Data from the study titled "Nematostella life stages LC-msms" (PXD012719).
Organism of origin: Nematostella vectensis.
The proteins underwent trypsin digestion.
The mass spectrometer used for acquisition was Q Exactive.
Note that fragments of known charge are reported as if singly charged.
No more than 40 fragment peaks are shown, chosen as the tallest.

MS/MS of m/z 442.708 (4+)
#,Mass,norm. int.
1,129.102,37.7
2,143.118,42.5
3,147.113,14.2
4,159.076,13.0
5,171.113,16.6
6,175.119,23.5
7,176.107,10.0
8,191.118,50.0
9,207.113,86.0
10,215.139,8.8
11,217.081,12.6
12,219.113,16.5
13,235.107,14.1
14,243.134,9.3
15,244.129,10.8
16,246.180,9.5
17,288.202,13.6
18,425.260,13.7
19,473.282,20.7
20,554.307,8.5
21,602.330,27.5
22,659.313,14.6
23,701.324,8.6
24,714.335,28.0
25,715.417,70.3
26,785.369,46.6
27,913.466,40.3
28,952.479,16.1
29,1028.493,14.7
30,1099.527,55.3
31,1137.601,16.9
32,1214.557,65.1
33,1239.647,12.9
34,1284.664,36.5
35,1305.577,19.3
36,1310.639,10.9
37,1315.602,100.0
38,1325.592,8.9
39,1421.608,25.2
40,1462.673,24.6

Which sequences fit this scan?
1. FASFTDADKAC[+57.0215]EHIR (0.99)

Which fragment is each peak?
m/z 175.12: y1+
m/z 288.20: y2+
m/z 425.26: y3+
m/z 554.31: y4+
m/z 714.34: y5+
m/z 785.37: y6+
m/z 913.47: y7+
m/z 1028.49: y8+
m/z 1099.53: y9+
m/z 1214.56: y10+
m/z 1315.60: y11+
m/z 1462.67: y12+
m/z 219.11: b2+
m/z 191.12: a2+
m/z 159.08: int AS
m/z 207.11: int SF-CO
m/z 217.08: int TD
m/z 235.11: int SF
m/z 244.13: int DK